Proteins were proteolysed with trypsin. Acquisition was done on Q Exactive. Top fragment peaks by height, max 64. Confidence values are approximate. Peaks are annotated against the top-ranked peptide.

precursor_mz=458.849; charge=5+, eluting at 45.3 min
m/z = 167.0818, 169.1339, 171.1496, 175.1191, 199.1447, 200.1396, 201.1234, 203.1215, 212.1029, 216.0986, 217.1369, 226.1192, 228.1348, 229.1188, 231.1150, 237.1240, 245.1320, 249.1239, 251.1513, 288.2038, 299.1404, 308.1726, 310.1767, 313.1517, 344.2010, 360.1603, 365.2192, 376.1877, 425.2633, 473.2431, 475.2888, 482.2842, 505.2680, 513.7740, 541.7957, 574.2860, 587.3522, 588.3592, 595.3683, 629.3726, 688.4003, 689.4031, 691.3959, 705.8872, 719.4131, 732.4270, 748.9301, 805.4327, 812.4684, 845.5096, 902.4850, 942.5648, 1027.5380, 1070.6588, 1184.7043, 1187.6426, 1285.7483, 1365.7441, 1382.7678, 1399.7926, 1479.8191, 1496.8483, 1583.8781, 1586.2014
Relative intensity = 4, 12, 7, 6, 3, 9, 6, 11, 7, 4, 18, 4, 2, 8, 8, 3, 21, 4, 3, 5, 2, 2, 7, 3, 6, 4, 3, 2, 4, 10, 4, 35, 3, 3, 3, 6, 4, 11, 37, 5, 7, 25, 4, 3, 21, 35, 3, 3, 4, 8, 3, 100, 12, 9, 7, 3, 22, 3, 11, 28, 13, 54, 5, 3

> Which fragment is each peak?
y1 = 175.1191 | y2 = 288.2038 | y3 = 425.2633 | y4 = 482.2842 | y5 = 595.3683 | y6 = 732.4270 | y7 = 845.5096 | y8 = 942.5648 | y9 = 1070.6588 | y10 = 1184.7043 | y11 = 1285.7483 | y12 = 1399.7926 | y13 = 1496.8483 | y13 2+ = 748.9301 | y14 = 1583.8781 | b2 = 245.1320 | b3 = 344.2010 | b4 = 473.2431 | y12-NH3 = 1382.7678 | y12-H2O 2+ = 691.3959 | y13-NH3 = 1479.8191 | a2 = 217.1369 | int(VE-CO) = 201.1234 | int(MV-CO) = 203.1215 | int(PN) = 212.1029 | int(NT) = 216.0986 | int(VE) = 229.1188 | int(MV) = 231.1150 | int(LH) = 251.1513 | int(HLG) = 308.1726 | int(PNT) = 313.1517 | int(MVE) = 360.1603 | int(VEF) = 376.1877

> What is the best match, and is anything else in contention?
IMVEFSSPNTNKPLHLGHLR, very strong